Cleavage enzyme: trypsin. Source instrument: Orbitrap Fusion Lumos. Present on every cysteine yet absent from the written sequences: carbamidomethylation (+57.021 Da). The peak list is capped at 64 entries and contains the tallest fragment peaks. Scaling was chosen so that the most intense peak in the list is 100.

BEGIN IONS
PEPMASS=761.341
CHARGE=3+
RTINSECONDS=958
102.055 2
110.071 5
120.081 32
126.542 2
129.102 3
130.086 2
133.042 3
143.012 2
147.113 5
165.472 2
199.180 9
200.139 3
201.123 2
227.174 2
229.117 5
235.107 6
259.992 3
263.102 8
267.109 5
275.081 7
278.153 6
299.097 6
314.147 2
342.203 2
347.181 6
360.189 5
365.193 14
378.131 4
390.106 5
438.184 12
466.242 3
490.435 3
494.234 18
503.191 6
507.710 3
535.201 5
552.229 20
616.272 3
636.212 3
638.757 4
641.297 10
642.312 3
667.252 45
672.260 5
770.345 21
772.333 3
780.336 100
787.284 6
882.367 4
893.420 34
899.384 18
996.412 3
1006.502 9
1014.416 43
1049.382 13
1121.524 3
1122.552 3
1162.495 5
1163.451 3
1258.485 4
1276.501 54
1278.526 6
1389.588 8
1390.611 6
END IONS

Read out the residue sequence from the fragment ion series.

The precursor is at m/z 761.341, its charge is 3+, and its neutral mass is 2281.001 Da.

y series, C-terminal end first, starting from the mass of water plus a proton (19.018):
y1 147.113: +128.095 = K
y2 278.153: +131.040 = M
y3 438.184: +160.031 = C(+57.02)
y4 552.229: +114.045 = N
y5 667.252: +115.023 = D
y6 780.336: +113.084 = L/I
y7 893.420: +113.084 = L/I
y8 1006.502: +113.082 = L/I
y9 1121.524: +115.022 = D
Last y -> MH+ (whole peptide): 1160.48 = an unassigned stretch

b ladder (N-terminus first), start = proton (1.007):
b ion 365.193: +364.186 = an unassigned stretch
b ion 494.234: +129.041 = E
b ion 641.297: +147.063 = F
b ion 770.345: +129.048 = E
b ion 899.384: +129.039 = E
b ion 1014.416: +115.032 = D
b ion 1276.501: +262.085 = perhaps D + F, or M + M (order unknown)
b ion 1389.588: +113.087 = L/I

Given the precursor mass, the b ion at 1014.416 and the y ion at 1121.524 break bonds that are 147.08 apart: F

Putting the steps together: [gap 364.186]EFEEDFDLLLDNCMK. This is not a full sequence. Leu and Ile weigh the same, so both are written L.

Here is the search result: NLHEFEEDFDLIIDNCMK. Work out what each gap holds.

The gap of 364.186 is NLH, calculated 364.186.
Peptide mass: 2281.003 Da (calculated).

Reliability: very strong, 99%
Fragment assignments:
- y1, 147.113
- y2, 278.153
- y3, 438.184
- y4, 552.229
- y5, 667.252
- y6, 780.336
- y7, 893.420
- y8, 1006.502
- y9, 1121.524
- b3, 365.193
- b4, 494.234
- b5, 641.297
- b6, 770.345
- b7, 899.384
- b8, 1014.416
- b8^2+, 507.710
- b10, 1276.501
- b10^2+, 638.757
- b11, 1389.588
- y1-H2O, 129.102
- y1-NH3, 130.086
- y4-NH3, 535.201
- b3-H2O, 347.181
- b7-NH3, 882.367
- b8-H2O, 996.412
- b10-H2O, 1258.485
- a2, 200.139
- a4, 466.242
- int LI-CO, 199.180
- int DL-CO, 201.123
- int LI, 227.174
- int DL, 229.117
- int DF-CO, 235.107
- int DF, 263.102
- int HE, 267.109
- int NC, 275.081
- int DLI, 342.203
- int DFD, 378.131
- int DNC, 390.106
- int IDNC, 503.191
- imm(E), 102.055
- imm(H), 110.071
- imm(F), 120.081
- imm(C(cam)), 133.042